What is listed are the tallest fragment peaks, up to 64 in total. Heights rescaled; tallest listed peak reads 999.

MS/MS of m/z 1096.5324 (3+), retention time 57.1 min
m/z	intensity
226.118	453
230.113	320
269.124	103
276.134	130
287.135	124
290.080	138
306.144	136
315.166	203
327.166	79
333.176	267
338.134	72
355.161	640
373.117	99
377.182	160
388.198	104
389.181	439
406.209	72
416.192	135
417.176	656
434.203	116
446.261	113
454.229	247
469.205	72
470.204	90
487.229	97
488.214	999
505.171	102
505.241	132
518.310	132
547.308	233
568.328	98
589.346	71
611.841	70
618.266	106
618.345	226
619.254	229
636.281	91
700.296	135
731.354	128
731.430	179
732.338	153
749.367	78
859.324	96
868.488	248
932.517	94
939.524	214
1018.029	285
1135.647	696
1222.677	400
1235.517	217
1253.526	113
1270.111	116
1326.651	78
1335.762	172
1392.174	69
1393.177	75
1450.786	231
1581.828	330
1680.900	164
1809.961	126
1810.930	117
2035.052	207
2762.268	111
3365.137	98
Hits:
1. QTGFAMLC(+57.02)ETNPQEVMDLSPVAHLATIEGK (very high, 99%)
Modified residues: carbamidomethylation on C8; Formula: C141H227N37O47S3; Error: +2.5 ppm; Cleavages seen: 20 of 29; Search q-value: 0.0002; From protein: Pyruvate:ferredoxin oxidoreductase (nifJ, C7GD83); Protein positions: 135-164; Neutral mass: 3286.575 Da; Order not shown by the fragments: Q1-T2, C8-N11, P12-E14, P20-V21, E28-K30
Peak assignments: b5-17 = 488.214 | y11 = 1135.647 | b4-17 = 417.176 | internal PQE = 355.161 | internal PQ = 226.118 | y12 = 1222.677 | y15 = 1581.828 | b2 = 230.113 | y19^2 = 1018.029 | y3 = 333.176 | y8 = 868.488 | internal PQEV = 454.229 | y5 = 547.308 | y14 = 1450.786 | b6-17 = 619.254 | y6 = 618.345 | b11-18 = 1235.517 | y9 = 939.524 | y19 = 2035.052 | y3-18 = 315.166 | y7 = 731.430 | y13 = 1335.762 | y16 = 1680.900 | internal TGFA = 377.182 | b7-17 = 732.338 | internal C(+57.02)E = 290.080 | internal TGF = 306.144 | internal PQEVMD = 700.296 | b4-18 = 416.192 | internal PVAHL = 518.310 | b5 = 505.241 | internal GFA = 276.134 | b7-18 = 731.354 | b3 = 287.135 | y23^2 = 1270.111 | b4 = 434.203 | b11 = 1253.526 | y4 = 446.261 | b6-18 = 618.266 | b3-18 = 269.124 | internal C(+57.02)ETN = 505.171 | y11^2 = 568.328 | b5-18 = 487.229 | b6 = 636.281 | b7 = 749.367 | y24^2 = 1326.651 | a4 = 406.209 | internal NPQE = 469.205 | internal PVAHLA = 589.346 | y12^2 = 611.841 | y25^2 = 1392.174

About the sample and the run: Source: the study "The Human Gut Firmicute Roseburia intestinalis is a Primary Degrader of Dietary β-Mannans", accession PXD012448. Sample origin: Roseburia intestinalis L1-82. Experimental condition: strain: L1-82; genome: PRJNA30005; medium: YCFA with 0.5% acetylated galactoglucomannan; time: mid-exponential phase. Digestion enzyme: trypsin. Recorded with HCD fragmentation (instrument: Q Exactive).